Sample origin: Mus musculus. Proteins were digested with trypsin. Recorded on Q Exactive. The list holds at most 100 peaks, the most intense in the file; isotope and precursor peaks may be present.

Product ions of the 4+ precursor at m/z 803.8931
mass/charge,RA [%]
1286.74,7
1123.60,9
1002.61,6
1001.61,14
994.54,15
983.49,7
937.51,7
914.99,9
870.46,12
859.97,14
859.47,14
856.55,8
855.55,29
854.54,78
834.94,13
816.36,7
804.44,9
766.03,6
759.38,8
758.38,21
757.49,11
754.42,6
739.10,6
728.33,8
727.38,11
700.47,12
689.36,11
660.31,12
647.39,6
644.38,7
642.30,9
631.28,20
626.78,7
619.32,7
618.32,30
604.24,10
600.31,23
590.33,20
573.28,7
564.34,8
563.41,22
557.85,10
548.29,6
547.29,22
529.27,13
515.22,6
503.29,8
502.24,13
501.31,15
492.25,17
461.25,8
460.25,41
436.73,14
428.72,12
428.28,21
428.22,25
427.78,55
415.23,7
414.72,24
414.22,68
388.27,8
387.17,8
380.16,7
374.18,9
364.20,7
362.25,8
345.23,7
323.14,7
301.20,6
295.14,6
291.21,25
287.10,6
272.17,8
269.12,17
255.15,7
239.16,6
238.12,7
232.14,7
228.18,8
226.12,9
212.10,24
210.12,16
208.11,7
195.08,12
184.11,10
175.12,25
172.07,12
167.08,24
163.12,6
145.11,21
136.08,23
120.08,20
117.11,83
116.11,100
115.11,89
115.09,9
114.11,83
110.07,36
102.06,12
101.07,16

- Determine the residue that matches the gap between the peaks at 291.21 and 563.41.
  A gap of 272.20 fits lysine (K) with an iTRAQ 4-plex tag, residue mass 272.20.

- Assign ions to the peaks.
  y1	291.21
y2	563.41
y3	700.47
y4	757.49
y5	854.54
y5++	427.78
y6	1001.61
y6++	501.31
y7++	557.85
y9	1286.74
y13++	859.47
b1	232.14
b2	345.23
b3	460.25
b4	547.29
b5	618.32
b6	689.36
y14-NH3++	914.99
b4-H2O	529.27
b5-H2O	600.31
b7-H3PO4	758.38
b9-H3PO4	983.49
a5	590.33
int. NG	172.07
int. PN-CO	184.11
int. PN	212.10
int. PQ	226.12
int. PNG	269.12
int. NGD	287.10
int. PGHK[iTRAQ4plex]	564.34
int. PNGYGD	604.24
immonium Q	101.07
immonium H	110.07
immonium F	120.08
immonium Y	136.08
intact tag	145.11
tag reporter	114.11
tag reporter	115.11
tag reporter	116.11
tag reporter	117.11
y5++ isotope	428.28
b3 isotope	461.25
b4 isotope	548.29
b5 isotope	619.32
b7-H3PO4 isotope	759.38
y5 isotope	855.55
y5 2nd isotope	856.55
y13++ isotope	859.97
y6 isotope	1002.61

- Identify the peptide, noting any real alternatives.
  [iTRAQ4plex]-SLDSAAS[Phospho]PQNGDQPNGYGDLFPGHK[iTRAQ4plex]K[iTRAQ4plex], very strong